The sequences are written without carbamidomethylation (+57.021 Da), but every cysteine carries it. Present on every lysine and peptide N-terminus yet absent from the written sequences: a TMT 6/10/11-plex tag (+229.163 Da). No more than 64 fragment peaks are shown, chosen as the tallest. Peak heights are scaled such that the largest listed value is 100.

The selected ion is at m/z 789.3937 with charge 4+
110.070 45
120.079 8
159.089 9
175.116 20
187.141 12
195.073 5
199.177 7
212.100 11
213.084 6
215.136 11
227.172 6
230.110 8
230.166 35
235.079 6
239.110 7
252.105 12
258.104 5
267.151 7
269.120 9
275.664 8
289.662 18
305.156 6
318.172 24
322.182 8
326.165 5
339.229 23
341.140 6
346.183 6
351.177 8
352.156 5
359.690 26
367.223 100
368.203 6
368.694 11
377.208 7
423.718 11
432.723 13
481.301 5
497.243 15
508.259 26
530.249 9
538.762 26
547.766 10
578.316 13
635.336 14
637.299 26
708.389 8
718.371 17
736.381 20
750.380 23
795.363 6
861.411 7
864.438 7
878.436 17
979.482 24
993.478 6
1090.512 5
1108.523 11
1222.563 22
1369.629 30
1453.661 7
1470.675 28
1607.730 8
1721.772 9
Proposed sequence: HPNGTQETILLNHTFNETQIEWFR
Estimated confidence: confident, 99%
Mods: only the fixed ones | Chemical formula: C139[13C]4H213N38[15N]O42 | Theoretical neutral mass: 3153.5835 Da | Matched intensity: 90% | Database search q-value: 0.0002 | Neutral mass: 3153.546 Da | Stretches of unproven order: P2-N3
Matched peaks:
175.12	y1
322.18	y2
508.26	y3
637.30	y4
750.38	y5
878.44	y6
979.48	y7
1108.52	y8
1222.56	y9
1369.63	y10
1470.68	y11
1607.73	y12
1721.77	y13
367.22	b1
578.32	b3
289.66	b3²⁺
635.34	b4
318.17	b4²⁺
736.38	b5
368.69	b5²⁺
864.44	b6
432.72	b6²⁺
993.48	b7
497.24	b7²⁺
547.77	b8²⁺
305.16	y2-NH3
861.41	y6-NH3
1090.51	y8-H2O
1453.66	y11-NH3
795.36	y12-H2O²⁺
718.37	b5-H2O
359.69	b5-H2O²⁺
423.72	b6-H2O²⁺
538.76	b8-H2O²⁺
708.39	b11-H2O²⁺
339.23	a1
187.14	int TI-CO
199.18	int IL-CO
212.10	int PN
215.14	int TI
227.17	int IL
230.11	int TQ
239.11	int HT
252.11	int NH
258.10	int QE
269.12	int PNG
110.07	immonium H
120.08	immonium F
159.09	immonium W
230.17	cleaved tag

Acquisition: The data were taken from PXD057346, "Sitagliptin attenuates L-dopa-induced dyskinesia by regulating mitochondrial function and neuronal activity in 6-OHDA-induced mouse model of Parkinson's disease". Origin (species): Mus musculus. Sample details: run type: fraction series; material: striatum; mixed conditions: vehicle + L-dopa and sitagliptin + L-dopa; fraction: fraction 03. Proteolytic enzyme: trypsin. Fragmentation by HCD; spectra measured on Orbitrap Exploris 240.